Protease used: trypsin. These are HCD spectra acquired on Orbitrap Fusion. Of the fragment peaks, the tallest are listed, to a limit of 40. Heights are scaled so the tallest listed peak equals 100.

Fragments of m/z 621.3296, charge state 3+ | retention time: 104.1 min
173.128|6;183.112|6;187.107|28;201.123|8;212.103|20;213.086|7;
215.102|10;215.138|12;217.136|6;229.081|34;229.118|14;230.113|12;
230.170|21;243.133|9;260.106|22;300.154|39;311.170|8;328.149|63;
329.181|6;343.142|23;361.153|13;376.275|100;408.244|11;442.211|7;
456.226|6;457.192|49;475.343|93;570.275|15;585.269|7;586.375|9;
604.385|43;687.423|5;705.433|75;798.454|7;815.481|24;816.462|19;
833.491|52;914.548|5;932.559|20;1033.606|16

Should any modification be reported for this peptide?
Yes, list acetylation on the N-terminus and a TMT 6/10/11-plex tag on K14.

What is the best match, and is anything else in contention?
[+42.0106]-ADVEIMQTVQTEVK[+229.1629]
Est. probability: 99%
Alternatives: none found

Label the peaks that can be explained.
internal-TV-CO 173.128, internal-TV-H2O 183.112, internal-DV-CO 187.107, internal-TV 201.123, internal-QT-H2O 212.103, internal-DV 215.102, internal-EI-CO 215.138, b2 229.081, internal-VE 229.118, internal-QT 230.113, tag ion 230.170, internal-EI 243.133, internal-MQ 260.106, a3 300.154, internal-QTV-H2O 311.170, b3 328.149, internal-QTV 329.181, internal-MQT-H2O 343.142, internal-MQT 361.153, y1 376.275, y5-H2O++ 408.244, b4 457.192, y2 475.343, b5 570.275, y3-H2O 586.375, y3 604.385, y4-H2O 687.423, y4 705.433, y5-H2O 815.481, y5-NH3 816.462, y5 833.491, y6-H2O 914.548, y6 932.559, y7 1033.606

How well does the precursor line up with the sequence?
From the calculated m/z, 621.3308, an error of -1.9 ppm follows.

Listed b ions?
b2, b3, b4 and b5.

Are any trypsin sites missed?
Zero missed sites.

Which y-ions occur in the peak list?
y1, y2, y3, y4, y5, y6 and y7.